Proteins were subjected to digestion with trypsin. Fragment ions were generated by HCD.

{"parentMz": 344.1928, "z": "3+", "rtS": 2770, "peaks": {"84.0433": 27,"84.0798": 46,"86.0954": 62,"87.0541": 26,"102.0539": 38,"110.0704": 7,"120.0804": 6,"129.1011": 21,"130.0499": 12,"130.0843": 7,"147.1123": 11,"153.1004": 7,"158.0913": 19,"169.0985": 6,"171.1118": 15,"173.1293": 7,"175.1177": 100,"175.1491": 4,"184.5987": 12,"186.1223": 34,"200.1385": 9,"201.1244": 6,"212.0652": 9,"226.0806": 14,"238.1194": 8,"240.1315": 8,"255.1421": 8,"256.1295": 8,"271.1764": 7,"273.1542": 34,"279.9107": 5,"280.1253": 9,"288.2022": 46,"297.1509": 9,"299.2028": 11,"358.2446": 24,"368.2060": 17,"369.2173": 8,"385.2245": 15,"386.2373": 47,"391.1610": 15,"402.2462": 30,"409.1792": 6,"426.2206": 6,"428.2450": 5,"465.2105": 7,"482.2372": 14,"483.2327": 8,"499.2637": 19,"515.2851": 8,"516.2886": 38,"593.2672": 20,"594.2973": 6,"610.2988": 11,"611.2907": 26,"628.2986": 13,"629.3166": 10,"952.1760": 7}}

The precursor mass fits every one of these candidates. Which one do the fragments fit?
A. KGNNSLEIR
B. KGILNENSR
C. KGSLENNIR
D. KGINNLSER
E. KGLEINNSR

C
Count of matched b and y ions: 3 for A, 3 for B, 9 for C, 3 for D and 4 for E.

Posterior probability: 99%
Peak annotations: 175.1177: y1 +R, 288.2022: y2 +I, 402.2462: y3 +N, 516.2886: y4 +N, 186.1223: b2 +KG, 273.1542: b3 +S, 386.2373: b4 +L, 515.2851: b5 +E, 629.3166: b6 +N, 158.0913: y1-NH3, 271.1764: y2-NH3, 385.2245: y3-NH3, 499.2637: y4-NH3, 628.2986: y5-NH3, 169.0985: b2-NH3, 255.1421: b3-H2O, 256.1295: b3-NH3, 369.2173: b4-NH3, 358.2446: a4, 173.1293: int SL-CO, 201.1244: int SL, 84.0433: E-H2O immonium, 84.0798: K-NH3 immonium, 86.0954: L/I immonium, 87.0541: N immonium, 102.0539: E immonium